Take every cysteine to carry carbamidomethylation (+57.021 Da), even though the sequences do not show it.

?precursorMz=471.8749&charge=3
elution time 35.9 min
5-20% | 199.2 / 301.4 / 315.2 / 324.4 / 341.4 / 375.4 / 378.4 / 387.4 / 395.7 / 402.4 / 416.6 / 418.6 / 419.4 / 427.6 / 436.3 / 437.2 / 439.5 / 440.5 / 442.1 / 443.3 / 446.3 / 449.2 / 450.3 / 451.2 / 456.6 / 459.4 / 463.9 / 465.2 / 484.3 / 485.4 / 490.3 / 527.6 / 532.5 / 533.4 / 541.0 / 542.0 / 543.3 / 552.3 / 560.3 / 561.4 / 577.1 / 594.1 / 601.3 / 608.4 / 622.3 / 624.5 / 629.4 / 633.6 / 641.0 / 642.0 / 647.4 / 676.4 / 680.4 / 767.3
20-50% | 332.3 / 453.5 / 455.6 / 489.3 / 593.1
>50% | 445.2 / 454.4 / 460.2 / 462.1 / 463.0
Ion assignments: y3 +NLR at 402.4; y4 +S at 489.3; y5 +A at 560.3; y6 +S at 647.4; y6++ at 324.4; b6 at 767.3; b7++ +S at 427.6; b8++ +A at 463.0; y5-NH3 at 543.3; y6-H2O at 629.4; b7-H2O++ at 418.6; b8-H2O++ at 454.4; y4 isotope at 490.3
Peptide: YEEESESASNLR, good, 90%
Chemical formula: C57H88N16O26 | Share of listed intensity explained: 26% | Bonds covered: 4 of 11 | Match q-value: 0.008 | Protein's organism: Magallana gigas | Residues whose order the peaks leave open: Y1-E6, N10-R12

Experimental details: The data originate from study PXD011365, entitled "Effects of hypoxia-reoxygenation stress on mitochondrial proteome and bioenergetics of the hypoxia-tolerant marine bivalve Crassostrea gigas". The specimen is from Magallana gigas. Experimental condition: material: gill mitochondria; extract: phosphoprotein-enriched mitochondrial proteins. Digestion was done with trypsin. Peptides were fragmented with CID. Expect fragment mass errors of up to 0.5 m/z.